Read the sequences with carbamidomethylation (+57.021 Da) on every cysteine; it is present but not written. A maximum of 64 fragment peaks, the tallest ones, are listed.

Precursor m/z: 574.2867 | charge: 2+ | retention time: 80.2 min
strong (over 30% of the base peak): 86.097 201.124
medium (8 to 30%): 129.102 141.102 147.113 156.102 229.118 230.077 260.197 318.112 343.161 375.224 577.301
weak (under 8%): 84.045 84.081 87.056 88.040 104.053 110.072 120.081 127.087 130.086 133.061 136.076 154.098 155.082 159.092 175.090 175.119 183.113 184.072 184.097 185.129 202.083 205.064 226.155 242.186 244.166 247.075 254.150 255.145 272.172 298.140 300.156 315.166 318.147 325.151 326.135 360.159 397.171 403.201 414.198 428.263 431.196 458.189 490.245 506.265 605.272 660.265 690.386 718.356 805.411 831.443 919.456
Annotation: 201.124: a2, 86.097: immonium L/I, 260.197: y2, 343.161: b3, 318.112: internal AMD, 229.118: b2, 577.301: y5, 230.077: internal ND, 147.113: y1, 129.102: y1-H2O, 375.224: y3, 88.040: a1, 506.265: y4, 84.081: immonium K-NH3, 130.086: y1-NH3, 690.386: y6, 414.198: internal NDIA, 919.456: y8, 431.196: internal DIAM, 300.156: internal DIA, 87.056: immonium N, 326.135: b3-NH3, 247.075: internal MD, 202.083: internal ND-CO, 458.189: b4, 805.411: y7, 185.129: internal IA, 242.186: y2-H2O, 104.053: immonium M, 325.151: b3-H2O, 360.159: internal MDL, 315.166: a3
Ranking:
  DINDIAMDLK | high, 99%
Modified residues: none; Mass error: -0.2 ppm; Intensity explained: 77%; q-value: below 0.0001; Protein match: Bacilliredoxin SAV1428 (SAV1428, Q99U60); Protein positions: 128-137

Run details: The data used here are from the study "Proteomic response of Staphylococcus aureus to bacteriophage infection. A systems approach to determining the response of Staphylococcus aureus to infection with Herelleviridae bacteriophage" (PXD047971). Biological source: Staphylococcus aureus. Recorded for this sample: strain: SA191REV (sequence type 239); material: cells; medium: LB. Digested with trypsin. MS/MS acquired on Q Exactive HF.